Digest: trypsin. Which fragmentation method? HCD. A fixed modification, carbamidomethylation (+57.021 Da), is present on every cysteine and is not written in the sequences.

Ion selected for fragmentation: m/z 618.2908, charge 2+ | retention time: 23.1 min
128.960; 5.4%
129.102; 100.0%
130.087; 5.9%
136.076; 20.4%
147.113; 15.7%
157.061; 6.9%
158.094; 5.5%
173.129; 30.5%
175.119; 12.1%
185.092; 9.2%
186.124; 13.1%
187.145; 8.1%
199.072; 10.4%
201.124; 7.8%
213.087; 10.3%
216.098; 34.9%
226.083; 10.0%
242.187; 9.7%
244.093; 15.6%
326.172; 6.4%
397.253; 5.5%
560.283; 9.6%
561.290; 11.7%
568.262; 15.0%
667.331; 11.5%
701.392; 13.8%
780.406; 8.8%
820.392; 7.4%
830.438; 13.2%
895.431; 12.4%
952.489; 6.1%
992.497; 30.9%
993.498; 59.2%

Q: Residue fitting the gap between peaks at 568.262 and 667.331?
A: Delta = 99.069; match: valine (V) (residue mass 99.068).

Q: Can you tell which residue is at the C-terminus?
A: The residue is lysine (K).

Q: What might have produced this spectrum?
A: NEPDIVYEEK, probability 99%

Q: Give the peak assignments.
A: 147.113 is y1; 568.262 is y4; 667.331 is y5; 992.497 is y8; 244.093 is b2; 129.102 is y1-H2O; 130.087 is y1-NH3; 226.083 is b2-H2O; 216.098 is a2; 326.172 is internal-PDI; 136.076 is imm Y

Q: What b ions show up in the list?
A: b2.

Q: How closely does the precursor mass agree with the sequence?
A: The deviation from the calculated m/z of 618.2932 is -3.8 ppm.

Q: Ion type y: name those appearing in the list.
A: y1, y4, y5 and y8.